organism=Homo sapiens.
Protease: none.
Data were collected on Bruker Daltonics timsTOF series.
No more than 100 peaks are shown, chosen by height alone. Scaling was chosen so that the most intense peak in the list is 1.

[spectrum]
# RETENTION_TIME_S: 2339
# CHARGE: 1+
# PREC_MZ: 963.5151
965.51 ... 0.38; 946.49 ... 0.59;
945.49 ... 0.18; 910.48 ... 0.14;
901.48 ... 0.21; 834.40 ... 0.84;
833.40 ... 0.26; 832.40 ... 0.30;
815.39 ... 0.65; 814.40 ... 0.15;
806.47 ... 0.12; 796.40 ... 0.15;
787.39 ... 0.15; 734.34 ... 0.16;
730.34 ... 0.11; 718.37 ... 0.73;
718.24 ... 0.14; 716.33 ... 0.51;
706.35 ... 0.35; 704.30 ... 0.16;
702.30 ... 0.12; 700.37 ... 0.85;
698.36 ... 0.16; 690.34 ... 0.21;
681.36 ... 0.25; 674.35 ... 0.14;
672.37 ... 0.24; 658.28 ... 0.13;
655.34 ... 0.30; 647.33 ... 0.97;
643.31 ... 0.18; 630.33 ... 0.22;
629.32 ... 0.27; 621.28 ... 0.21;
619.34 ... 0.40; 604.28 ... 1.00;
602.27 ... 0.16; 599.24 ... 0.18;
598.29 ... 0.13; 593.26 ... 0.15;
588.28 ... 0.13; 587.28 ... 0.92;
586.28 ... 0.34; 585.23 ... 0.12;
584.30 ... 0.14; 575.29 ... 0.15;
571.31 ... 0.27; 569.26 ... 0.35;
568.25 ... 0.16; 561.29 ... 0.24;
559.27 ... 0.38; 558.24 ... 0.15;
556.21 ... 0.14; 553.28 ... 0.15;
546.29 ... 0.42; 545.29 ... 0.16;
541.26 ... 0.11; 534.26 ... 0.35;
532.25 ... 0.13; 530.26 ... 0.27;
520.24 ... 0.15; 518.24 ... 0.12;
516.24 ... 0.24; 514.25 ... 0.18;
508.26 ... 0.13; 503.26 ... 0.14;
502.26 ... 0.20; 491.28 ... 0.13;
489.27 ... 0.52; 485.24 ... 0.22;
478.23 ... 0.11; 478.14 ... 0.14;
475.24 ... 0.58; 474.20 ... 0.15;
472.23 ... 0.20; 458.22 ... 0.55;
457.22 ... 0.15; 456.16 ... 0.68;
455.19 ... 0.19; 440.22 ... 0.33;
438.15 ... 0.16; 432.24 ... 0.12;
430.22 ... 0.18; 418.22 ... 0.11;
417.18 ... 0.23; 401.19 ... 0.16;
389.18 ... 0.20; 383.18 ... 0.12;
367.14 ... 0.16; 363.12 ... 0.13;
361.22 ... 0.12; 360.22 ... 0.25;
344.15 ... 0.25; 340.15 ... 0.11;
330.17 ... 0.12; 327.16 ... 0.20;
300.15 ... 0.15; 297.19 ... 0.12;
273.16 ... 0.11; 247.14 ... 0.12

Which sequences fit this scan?
FVIEGTANL
Assignment confidence: 99%

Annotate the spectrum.
604.28 -> y6, 647.33 -> b6, 587.28 -> y6-NH3, 700.37 -> b7-H2O, 718.37 -> b7, 815.39 -> b8-NH3, 946.49 -> precursor-NH3, 475.24 -> y5, 458.22 -> y5-NH3, 489.27 -> b4, 546.29 -> b5, 619.34 -> a6, 586.28 -> y6-H2O, 832.40 -> b8, 629.32 -> b6-H2O, 833.40 -> b8 isotope, 344.15 -> internal GTAN, 360.22 -> b3, 630.33 -> b6-H2O isotope, 945.49 -> precursor-H2O, 401.19 -> y4-NH3, 300.15 -> internal IEG, 457.22 -> y5-H2O, 814.40 -> b8-H2O, 588.28 -> y6-NH3 isotope, 361.22 -> b3 isotope, 247.14 -> b2, 418.22 -> y4

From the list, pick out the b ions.
b2, b3, b4, b5, b6, b7 and b8.